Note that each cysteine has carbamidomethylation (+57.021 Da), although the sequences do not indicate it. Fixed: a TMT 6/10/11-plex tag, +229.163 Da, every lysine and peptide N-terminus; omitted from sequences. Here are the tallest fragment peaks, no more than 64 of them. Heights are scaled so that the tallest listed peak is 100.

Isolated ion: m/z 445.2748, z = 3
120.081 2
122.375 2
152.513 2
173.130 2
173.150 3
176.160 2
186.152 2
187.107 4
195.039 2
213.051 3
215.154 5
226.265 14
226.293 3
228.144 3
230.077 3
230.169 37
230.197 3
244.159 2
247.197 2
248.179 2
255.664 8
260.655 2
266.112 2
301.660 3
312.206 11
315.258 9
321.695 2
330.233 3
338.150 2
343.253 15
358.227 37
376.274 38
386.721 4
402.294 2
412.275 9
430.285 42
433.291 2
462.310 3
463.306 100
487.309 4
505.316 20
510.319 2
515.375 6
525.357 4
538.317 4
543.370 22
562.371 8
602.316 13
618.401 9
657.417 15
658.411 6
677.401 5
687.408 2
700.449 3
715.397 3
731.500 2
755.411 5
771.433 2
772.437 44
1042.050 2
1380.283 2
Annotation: y(1) +K (376.27); y(2) +S (463.31); y(3) +V (562.37); y(4) +D (677.40); b(1) +I (343.25); b(2) +S (430.29); b(3) +L (543.37); b(4) +N (657.42); b(5) +D (772.44); b(2)-18 (412.28); b(3)-18 (525.36); b(5)-17 (755.41); a(1) (315.26); a(2) (402.29); a(3) (515.38); internal VS (187.11); internal ND (230.08); whole tag (230.17)
Candidate: ISLNDVSK
Probability correct: 99%
Other contenders: none
Modifications: only the fixed ones; Chemical formula: C53[13C]8H106N12[15N]2O18; Calculated monoisotopic mass: 1332.8019 Da; Mass error: +0.5 ppm; Intensity explained: 64%; Bonds covered: 7 of 7; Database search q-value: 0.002; Source protein: Protein mono-ADP-ribosyltransferase PARP4 (PARP4, Q9UKK3); Position in protein: 289-296; Taxon: Homo sapiens

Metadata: The analysed material came from Homo sapiens. The sample: strain: SaOS-2; material: osteosarcoma cells; tmt mix: MST4 overexpression and empty vector control, three replicates each. Proteins were digested with trypsin. Instrument used: Orbitrap Fusion. Fragmentation used: HCD.